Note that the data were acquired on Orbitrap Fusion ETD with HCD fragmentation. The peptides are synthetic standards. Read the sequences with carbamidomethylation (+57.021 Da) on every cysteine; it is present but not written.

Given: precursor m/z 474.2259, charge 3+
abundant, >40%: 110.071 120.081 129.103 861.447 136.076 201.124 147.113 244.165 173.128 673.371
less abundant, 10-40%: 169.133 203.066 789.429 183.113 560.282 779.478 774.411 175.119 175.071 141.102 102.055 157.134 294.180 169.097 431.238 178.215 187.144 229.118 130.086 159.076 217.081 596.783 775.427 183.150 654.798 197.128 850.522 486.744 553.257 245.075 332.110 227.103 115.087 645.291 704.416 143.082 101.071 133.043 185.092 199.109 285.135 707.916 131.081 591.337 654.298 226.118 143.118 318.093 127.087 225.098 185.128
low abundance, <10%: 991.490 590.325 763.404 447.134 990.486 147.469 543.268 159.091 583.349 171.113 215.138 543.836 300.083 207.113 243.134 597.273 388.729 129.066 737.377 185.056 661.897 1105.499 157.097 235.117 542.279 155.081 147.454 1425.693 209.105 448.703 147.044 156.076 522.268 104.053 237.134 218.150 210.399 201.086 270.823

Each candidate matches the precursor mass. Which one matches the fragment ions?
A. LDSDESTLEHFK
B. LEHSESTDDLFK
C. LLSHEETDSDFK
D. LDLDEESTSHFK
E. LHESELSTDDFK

Answer: A
Counting the matched b and y ions gives 13 for A, 4 for B, 3 for C, 6 for D and 3 for E.

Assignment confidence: confident, 99%
Annotated peaks:
102.055 imm(E)
110.071 imm(H)
120.081 imm(F)
129.103 y(1)-H2O+
130.086 y(1)-NH3+
147.113 y(1)+
201.124 a(2)+
229.118 b(2)+
294.180 y(2)+
300.083 int. DSD-H2O
318.093 int. DSD
332.110 int. SDE
431.238 y(3)+
447.134 int. DSDE
486.744 y(8)-H2O++
542.279 y(4)-H2O+
543.268 y(4)-NH3+
553.257 y(9)++
560.282 y(4)+
596.783 y(10)++
645.291 y(11)-H2O++
654.298 y(11)++
654.798 y(11)++ isotope
673.371 y(5)+
774.411 y(6)+
775.427 y(6)+ isotope
861.447 y(7)+
990.486 y(8)+
991.490 y(8)+ isotope
1105.499 y(9)+